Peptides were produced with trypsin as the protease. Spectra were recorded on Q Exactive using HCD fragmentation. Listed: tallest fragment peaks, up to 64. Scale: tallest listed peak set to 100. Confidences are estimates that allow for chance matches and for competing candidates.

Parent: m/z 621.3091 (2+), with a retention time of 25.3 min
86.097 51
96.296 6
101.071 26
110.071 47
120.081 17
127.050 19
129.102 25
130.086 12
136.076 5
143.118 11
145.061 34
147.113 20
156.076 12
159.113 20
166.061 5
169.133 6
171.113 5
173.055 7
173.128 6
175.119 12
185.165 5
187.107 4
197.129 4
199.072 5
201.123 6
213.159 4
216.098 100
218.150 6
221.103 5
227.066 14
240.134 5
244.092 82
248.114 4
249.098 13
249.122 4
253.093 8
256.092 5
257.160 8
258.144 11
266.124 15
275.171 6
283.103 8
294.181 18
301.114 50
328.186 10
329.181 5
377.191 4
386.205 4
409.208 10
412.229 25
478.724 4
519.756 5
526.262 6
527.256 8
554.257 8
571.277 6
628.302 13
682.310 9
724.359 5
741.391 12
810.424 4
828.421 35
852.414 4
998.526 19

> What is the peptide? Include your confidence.
[+57.0215]-DAGISLTDHQK
How sure: high, 85%
Not ruled out: D[+57.0215]AGISLTDHQK (very low, 5%)

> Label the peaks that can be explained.
86.097 (L/I immonium); 101.071 (Q immonium); 110.071 (H immonium); 129.102 (y1-H2O); 130.086 (y1-NH3); 143.118 (int. GI-CO); 145.061 (a1); 147.113 (y1); 171.113 (int. GI); 173.055 (b1); 173.128 (int. IS-CO); 201.123 (int. IS); 216.098 (a2); 244.092 (b2); 253.093 (int. DH); 257.160 (y2-H2O); 258.144 (y2-NH3); 266.124 (int. HQ); 275.171 (y2); 283.103 (b3-H2O); 301.114 (b3); 329.181 (int. AGIS); 412.229 (y3); 527.256 (y4); 628.302 (y5); 724.359 (y6-NH3); 741.391 (y6); 828.421 (y7); 998.526 (y9)

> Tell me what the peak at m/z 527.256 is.
The signal at m/z 527.256 is annotated y4: the last 4 residues (DHQK), charge 1+.

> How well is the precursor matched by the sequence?
Taking 621.3097 as the calculated m/z, the error equals -0.9 ppm.